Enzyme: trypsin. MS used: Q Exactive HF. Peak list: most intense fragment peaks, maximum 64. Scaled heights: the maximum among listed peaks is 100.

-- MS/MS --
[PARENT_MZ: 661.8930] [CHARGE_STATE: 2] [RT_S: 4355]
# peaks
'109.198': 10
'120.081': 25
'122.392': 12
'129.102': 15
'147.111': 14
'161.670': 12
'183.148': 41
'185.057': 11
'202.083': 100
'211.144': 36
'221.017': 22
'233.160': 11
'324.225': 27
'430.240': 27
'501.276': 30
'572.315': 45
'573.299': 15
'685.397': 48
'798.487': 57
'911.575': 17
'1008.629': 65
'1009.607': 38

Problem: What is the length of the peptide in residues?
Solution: Number of residues: 13.

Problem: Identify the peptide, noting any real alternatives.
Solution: SNLPILLAAPTGR
How sure: secure

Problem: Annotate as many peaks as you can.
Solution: 202.083 = b2 | 1008.629 = y10 | 798.487 = y8 | 685.397 = y7 | 572.315 = y6 | 183.148 = int LP-CO | 211.144 = int LP | 501.276 = y5 | 430.240 = y4 | 911.575 = y9 | 185.057 = b2-NH3

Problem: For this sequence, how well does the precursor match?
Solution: That is an error of -0.3 ppm, since the calculated m/z is 661.8932.

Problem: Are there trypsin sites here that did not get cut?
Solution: There are none.